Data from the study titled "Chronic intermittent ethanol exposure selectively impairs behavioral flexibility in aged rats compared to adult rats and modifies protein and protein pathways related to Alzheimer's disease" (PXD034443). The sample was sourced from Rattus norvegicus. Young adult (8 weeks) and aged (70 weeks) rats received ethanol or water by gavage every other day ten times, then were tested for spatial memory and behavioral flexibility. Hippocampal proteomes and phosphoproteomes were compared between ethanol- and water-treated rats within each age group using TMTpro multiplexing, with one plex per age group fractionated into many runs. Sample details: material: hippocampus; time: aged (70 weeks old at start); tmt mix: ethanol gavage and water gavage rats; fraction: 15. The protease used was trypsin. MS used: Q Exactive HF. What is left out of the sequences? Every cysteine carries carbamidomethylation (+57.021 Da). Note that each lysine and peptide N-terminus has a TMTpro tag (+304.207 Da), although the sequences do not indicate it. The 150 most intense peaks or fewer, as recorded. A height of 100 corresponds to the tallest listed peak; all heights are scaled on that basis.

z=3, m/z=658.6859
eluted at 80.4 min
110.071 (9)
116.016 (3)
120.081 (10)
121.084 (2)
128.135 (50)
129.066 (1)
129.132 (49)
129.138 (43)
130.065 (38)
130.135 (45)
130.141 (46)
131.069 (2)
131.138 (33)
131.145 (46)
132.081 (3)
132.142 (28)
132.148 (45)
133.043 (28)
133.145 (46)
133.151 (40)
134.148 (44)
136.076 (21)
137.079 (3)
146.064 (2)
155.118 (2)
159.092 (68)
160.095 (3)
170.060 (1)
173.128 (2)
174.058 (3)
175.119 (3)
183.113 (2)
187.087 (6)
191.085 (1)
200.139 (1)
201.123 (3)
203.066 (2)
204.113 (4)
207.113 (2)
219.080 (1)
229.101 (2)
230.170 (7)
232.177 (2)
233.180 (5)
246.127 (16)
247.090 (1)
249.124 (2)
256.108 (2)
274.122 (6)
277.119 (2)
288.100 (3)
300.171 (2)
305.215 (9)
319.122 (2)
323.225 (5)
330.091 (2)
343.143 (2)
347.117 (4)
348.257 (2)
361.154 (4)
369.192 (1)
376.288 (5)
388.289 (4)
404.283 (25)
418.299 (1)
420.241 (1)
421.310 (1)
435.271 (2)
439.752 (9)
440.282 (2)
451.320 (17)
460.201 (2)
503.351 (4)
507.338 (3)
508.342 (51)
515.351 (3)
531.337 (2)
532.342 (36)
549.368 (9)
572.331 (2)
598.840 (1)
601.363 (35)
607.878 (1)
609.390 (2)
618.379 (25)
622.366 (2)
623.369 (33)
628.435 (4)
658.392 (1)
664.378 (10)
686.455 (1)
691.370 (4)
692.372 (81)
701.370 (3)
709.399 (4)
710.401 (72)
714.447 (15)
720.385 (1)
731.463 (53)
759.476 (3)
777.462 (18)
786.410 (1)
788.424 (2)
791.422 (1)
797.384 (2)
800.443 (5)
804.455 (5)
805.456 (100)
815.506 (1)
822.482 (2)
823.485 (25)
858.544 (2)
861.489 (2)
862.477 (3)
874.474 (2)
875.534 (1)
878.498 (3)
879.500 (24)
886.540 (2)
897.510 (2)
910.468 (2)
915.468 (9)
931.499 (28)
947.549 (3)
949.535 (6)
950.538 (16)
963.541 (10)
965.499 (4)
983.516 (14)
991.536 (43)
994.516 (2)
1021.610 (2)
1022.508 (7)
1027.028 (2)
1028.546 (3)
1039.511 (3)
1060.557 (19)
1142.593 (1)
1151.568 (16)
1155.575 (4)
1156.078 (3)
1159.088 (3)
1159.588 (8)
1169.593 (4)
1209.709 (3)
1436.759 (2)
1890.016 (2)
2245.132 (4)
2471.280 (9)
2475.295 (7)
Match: VQCLWCLSDGK (very strong)
Mods: only the fixed ones
Formula: C74[13C]14H142N18[15N]4O24S2
Theoretical neutral mass: 1973.0360 Da
Share of listed intensity explained: 69%
Bond coverage: 10 of 10
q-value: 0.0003
Protein: WD repeat-containing protein 26 (Wdr26, F1LTR1)
Protein's organism: Rattus norvegicus
Residues whose order the peaks leave open: none
Peak identities:
| m/z | ion |
|---|---|
| 128.135 | tag reporter |
| 129.132 | tag reporter |
| 129.138 | tag reporter |
| 130.135 | tag reporter |
| 130.141 | tag reporter |
| 131.138 | tag reporter |
| 131.145 | tag reporter |
| 132.142 | tag reporter |
| 132.148 | tag reporter |
| 133.043 | imm C(cam) |
| 133.145 | tag reporter |
| 133.151 | tag reporter |
| 134.148 | tag reporter |
| 159.092 | imm W |
| 160.095 | imm W M+1 |
| 173.128 | internal-LS-CO |
| 183.113 | internal-LS-H2O |
| 201.123 | internal-LS |
| 203.066 | internal-SD |
| 246.127 | internal-CL-CO |
| 274.122 | internal-CL |
| 300.171 | internal-LW |
| 305.215 | whole tag |
| 319.122 | internal-WC-CO |
| 343.143 | internal-CLS-H2O |
| 347.117 | internal-WC |
| 361.154 | internal-CLS |
| 376.288 | a1 |
| 404.283 | b1 |
| 451.320 | y1 |
| 460.201 | internal-CLW |
| 508.342 | y2 |
| 532.342 | b2 |
| 623.369 | y3 |
| 664.378 | a3 |
| 692.372 | b3 |
| 710.401 | y4 |
| 777.462 | a4 |
| 788.424 | b4-NH3 |
| 805.456 | b4 |
| 823.485 | y5 |
| 963.541 | a5 |
| 965.499 | y6-H2O |
| 983.516 | y6 |
| 991.536 | b5 |
| 1151.568 | b6 |
| 1169.593 | y7 |